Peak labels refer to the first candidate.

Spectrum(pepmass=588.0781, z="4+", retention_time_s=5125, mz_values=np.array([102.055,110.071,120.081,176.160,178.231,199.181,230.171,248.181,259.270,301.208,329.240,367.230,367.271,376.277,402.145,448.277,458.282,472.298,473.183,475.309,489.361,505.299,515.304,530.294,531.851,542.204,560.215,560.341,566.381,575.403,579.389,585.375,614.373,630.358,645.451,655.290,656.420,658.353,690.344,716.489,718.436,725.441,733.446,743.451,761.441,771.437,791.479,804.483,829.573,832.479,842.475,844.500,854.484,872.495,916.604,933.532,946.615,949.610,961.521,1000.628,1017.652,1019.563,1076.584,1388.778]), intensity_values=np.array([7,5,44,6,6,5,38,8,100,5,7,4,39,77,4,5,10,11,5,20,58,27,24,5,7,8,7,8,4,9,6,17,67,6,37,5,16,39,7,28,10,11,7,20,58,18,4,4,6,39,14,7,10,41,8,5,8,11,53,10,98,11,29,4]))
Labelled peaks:
ion	m/z
y1 +K(tmt)	376.277
y2 +L	489.361
y4 +GV	645.451
y5 +A	716.489
y6 +I	829.573
y7 +S	916.604
y12	1388.778
b1 +(tmt)-V	329.240
b2 +E	458.282
b3 +G	515.304
b4 +V	614.373
b5 +F	761.441
b6 +A	832.479
b7 +E	961.521
a5	733.446
a6	804.483
a7	933.532
internal-PGSC(cam)	402.145
internal-PGSC(cam)A	473.183
internal-PGSC(cam)AS	560.215
E immonium	102.055
F immonium	120.081
intact tag	230.171
Call: (tmt)-VEGVFAEPGSC(cam)ASIAGVLK(tmt) (confidence 0.99)
Molecular formula: C99[13C]8H175N23[15N]2O31S
Precursor mass error: +0.7 ppm
Bonds covered: 13 of 18
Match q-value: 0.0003
From protein: Threonine synthase (thrC, P04990)
Position in protein: 278-296

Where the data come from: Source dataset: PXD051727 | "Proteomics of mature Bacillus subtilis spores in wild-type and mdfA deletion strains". The sample under study is from Bacillus subtilis PY79. Experimental condition: strain: PY79; material: mature spores; extract: high pH reversed-phase peptide fraction; fraction: 5. The proteins were cleaved with trypsin. The instrument in this experiment was Orbitrap Fusion.